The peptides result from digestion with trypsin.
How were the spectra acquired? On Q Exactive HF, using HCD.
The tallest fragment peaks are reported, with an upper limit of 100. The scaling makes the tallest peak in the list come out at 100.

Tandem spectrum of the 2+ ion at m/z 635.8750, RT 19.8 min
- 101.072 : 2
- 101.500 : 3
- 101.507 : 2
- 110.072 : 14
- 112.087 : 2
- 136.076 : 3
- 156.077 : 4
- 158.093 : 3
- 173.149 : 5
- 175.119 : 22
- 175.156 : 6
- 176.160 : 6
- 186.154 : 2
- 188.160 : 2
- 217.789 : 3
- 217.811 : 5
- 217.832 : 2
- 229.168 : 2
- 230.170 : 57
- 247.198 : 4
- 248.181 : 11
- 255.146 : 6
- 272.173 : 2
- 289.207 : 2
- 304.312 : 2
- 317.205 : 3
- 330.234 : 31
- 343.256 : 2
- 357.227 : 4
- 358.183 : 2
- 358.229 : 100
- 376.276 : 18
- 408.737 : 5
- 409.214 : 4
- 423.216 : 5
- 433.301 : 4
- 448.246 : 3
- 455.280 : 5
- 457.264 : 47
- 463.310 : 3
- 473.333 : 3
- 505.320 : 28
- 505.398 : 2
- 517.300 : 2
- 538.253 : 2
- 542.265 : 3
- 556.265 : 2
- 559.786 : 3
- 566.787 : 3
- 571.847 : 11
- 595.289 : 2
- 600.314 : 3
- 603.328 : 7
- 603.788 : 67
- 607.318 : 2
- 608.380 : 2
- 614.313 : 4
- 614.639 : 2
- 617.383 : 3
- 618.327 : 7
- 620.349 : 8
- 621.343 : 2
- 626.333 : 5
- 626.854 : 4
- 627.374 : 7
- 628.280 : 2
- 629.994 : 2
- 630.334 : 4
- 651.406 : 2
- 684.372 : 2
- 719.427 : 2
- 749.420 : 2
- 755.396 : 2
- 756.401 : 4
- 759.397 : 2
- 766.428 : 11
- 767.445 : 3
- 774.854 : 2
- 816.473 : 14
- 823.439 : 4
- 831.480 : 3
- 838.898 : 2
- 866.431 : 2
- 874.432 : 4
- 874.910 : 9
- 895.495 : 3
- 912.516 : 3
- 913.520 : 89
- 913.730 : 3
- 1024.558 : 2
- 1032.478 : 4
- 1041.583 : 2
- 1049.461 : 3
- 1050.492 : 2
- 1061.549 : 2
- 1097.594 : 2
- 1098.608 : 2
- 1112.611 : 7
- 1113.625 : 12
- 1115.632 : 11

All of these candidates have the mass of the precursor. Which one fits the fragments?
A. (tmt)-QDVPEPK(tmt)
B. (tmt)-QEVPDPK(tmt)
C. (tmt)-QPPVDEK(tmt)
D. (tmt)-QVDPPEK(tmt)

(tmt)-QPPVDEK(tmt), candidate C. Matched b and y ions by option: 5 for A, 5 for B, 12 for C and 6 for D.

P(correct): 0.99
Peak annotations:
Imm-Q	101.072
tag ion	230.170
a1+	330.234
b1+	358.229
y1+	376.276
y5++	408.737
b2+	455.280
y6++	457.264
y2+	505.320
int PPVDE	538.253
y3-NH3+	603.328
y3+	620.349
b4+	651.406
y4+	719.427
b5+	766.428
y5+	816.473
y6+	913.520